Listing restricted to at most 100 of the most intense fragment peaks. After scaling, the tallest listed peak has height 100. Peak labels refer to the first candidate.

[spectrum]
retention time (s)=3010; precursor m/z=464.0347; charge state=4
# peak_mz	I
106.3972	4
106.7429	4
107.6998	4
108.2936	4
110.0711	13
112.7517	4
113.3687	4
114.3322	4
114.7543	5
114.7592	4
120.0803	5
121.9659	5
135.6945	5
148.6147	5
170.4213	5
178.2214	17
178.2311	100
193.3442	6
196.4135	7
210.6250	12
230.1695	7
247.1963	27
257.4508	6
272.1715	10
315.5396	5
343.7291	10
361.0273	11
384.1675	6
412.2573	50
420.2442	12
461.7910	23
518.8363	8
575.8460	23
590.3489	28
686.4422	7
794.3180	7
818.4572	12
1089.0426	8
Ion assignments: y2 = 272.1715 | y4 = 686.4422 | y4(2+) = 343.7291 | y5(2+) = 412.2573 | y6(2+) = 461.7910 | y8(2+) = 575.8460 | b1 = 420.2442 | b3 = 590.3489 | b5 = 818.4572 | imm(H) = 110.0711 | intact tag = 230.1695
Putative IDs:
#1 [TMT6plex]-W[Trp->Kynurenin]IGLDLVHGK[TMT6plex]PR [probable, 90%]
Elemental formula: C80[13C]8H143N21[15N]2O20
Monoisotopic mass: 1852.1089 Da
Precursor error: +0.4 ppm
Bonds covered: 8 of 11
Observed mass: 1852.110 Da
Order not fixed by the main ion series: I2-G3, G9-K10, P11-R12

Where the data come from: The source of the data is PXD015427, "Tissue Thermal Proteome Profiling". Sample: Rattus norvegicus. Protease for the digest: trypsin. Tandem mass spectra were obtained on Q Exactive by means of HCD fragmentation.